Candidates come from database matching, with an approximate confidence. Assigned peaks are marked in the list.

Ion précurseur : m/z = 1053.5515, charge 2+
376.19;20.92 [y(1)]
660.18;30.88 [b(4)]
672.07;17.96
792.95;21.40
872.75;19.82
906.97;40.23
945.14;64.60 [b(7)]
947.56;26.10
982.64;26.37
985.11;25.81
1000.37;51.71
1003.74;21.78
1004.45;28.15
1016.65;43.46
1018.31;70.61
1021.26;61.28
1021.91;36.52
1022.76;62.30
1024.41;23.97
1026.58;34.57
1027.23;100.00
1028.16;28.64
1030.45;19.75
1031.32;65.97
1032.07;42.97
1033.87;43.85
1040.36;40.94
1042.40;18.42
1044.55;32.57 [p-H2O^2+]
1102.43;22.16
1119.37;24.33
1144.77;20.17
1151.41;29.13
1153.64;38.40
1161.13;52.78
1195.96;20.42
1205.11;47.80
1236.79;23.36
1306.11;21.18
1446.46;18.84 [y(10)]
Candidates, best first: {"[TMT6plex]-IDSDLGDAWAFFYK[TMT6plex]": "90%"}
PTMs: a TMT 6/10/11-plex tag on the N-terminus and a TMT 6/10/11-plex tag on K14
Chemical formula: C95[13C]8H146N18[15N]2O27
Monoisotopic mass: 2105.0875 Da
Bond coverage: 3 of 13
Taxon: Mus musculus
Precursor neutral mass: 2105.088 Da
Residues whose order the peaks leave open: I1-D4, L5-D7, A8-Y13

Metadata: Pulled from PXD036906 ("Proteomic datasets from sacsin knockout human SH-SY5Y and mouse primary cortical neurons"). The biological material was derived from Mus musculus. Digestion: trypsin. Fragmentation mode: CID. Fragment m/z values are accurate only to about 0.5.